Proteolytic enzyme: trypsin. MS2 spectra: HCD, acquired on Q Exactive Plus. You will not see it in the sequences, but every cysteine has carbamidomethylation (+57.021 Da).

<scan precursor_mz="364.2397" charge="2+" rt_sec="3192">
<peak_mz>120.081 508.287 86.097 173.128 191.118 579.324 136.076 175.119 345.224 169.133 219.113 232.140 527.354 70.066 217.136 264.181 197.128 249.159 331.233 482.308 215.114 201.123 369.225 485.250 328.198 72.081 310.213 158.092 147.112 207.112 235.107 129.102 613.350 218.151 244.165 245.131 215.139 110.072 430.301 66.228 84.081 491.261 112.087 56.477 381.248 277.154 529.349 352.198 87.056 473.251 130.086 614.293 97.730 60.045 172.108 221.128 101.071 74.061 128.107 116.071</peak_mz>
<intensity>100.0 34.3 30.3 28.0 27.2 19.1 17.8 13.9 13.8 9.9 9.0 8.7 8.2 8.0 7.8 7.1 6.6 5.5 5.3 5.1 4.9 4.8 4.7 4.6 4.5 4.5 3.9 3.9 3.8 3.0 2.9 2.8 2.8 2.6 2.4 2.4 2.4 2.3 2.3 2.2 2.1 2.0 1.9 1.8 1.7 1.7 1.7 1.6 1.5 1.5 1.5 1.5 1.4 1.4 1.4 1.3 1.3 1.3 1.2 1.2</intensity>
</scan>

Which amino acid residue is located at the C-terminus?
K, that is, lysine.

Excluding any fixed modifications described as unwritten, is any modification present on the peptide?
Nope.

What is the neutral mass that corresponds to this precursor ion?
726.465 Da [(m/z − 1.00728) × 2].

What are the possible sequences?
SIPVLAK
Assignment confidence: 0.98

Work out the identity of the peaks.
- 86.097: Imm-L/I
- 173.128: a2
- 527.354: y5
- 70.066: Imm-P
- 264.181: y5(2+)
- 331.233: y3
- 201.123: b2
- 72.081: Imm-V
- 310.213: internal-IPV
- 147.112: y1
- 129.102: y1-H2O
- 218.151: y2
- 430.301: y4
- 84.081: Imm-K-NH3
- 381.248: internal-PVLA
- 130.086: y1-NH3
- 60.045: a1